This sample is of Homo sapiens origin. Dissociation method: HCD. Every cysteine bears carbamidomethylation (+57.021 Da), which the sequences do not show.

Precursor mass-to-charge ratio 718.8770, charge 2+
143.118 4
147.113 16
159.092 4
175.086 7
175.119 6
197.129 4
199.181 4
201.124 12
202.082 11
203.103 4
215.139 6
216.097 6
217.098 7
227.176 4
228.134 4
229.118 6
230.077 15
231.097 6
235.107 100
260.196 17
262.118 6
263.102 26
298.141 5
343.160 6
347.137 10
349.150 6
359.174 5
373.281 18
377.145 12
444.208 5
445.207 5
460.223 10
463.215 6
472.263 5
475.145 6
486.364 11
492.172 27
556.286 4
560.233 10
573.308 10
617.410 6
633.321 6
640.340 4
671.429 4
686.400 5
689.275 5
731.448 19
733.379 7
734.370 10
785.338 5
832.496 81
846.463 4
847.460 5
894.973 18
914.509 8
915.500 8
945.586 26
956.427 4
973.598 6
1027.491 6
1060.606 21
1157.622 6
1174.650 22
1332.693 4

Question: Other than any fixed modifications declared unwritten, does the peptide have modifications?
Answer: The answer is no.

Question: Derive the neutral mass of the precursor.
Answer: By the relation M = (m/z − 1.00728) × 2, M is 1435.739 Da.

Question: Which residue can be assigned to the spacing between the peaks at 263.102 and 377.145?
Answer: They sit 114.043 apart, and that matches asparagine (N) (residue mass 114.043).

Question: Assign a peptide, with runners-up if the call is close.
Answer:
1. DFNDITNMLLLK | 99%

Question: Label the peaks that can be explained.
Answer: 235.107 [a2], 832.496 [y7], 492.172 [b4], 263.102 [b2], 945.586 [y8], 1174.650 [y10], 1060.606 [y9], 731.448 [y6], 373.281 [y3], 260.196 [y2], 147.113 [y1], 230.077 [internal ND], 201.124 [internal DI-CO], 377.145 [b3], 202.082 [internal ND-CO], 486.364 [y4], 347.137 [internal TNM], 460.223 [internal ITNM], 343.160 [internal NDI], 349.150 [a3], 1157.622 [y10-NH3], 216.097 [internal TN], 215.139 [internal IT], 475.145 [b4-NH3], 229.118 [internal DI], 262.118 [internal FN], 617.410 [y5], 689.275 [b6-NH3], 359.174 [internal NML], 444.208 [internal NDIT], 199.181 [internal LL-CO], 227.176 [internal LL], 197.129 [internal IT-H2O]

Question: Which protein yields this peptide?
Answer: DNA-dependent protein kinase catalytic subunit (PRKDC, P78527), residues 3658 to 3669.

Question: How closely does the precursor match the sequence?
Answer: Error in ppm: +0.9 (calculated m/z 718.8763).

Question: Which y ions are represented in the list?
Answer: y1, y2, y3, y4, y5, y6, y7, y8, y9 and y10.